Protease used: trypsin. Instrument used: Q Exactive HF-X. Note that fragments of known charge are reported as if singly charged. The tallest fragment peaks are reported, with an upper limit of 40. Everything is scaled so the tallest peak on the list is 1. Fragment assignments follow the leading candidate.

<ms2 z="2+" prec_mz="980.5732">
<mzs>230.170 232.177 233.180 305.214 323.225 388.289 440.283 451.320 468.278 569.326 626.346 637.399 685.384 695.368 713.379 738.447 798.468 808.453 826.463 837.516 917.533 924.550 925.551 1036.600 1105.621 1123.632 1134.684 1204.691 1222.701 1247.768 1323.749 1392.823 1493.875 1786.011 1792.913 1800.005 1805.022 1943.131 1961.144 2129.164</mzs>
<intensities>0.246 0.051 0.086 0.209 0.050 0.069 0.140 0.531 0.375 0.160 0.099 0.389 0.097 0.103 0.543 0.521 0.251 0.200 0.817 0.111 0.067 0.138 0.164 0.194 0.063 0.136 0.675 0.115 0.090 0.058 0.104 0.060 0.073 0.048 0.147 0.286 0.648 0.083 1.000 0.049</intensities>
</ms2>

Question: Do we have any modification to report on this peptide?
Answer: Yes, a TMTpro tag on the N-terminus and a TMTpro tag on K12.

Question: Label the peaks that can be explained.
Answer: [(826.463, "b5"), (1134.684, "y7"), (713.379, "b4"), (451.320, "y1"), (738.447, "y3"), (637.399, "y2"), (468.278, "b1"), (798.468, "a5"), (305.214, "intact tag"), (808.453, "b5-18"), (1036.600, "b7"), (569.326, "b2"), (440.283, "a1"), (924.550, "y5"), (1123.632, "b8"), (1204.691, "b9-18"), (837.516, "y4"), (1323.749, "b10"), (695.368, "b4-18"), (626.346, "b3"), (685.384, "a4"), (1222.701, "b9"), (1105.621, "b8-18"), (1247.768, "y8")]

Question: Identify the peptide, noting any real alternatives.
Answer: {"(tmtpro)-YTGSLPISVTWK(tmtpro)": "99%"}

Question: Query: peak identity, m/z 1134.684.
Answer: m/z 1134.684 is identified as y7, representing the last 7 residues (PISVTWK), charge 1+.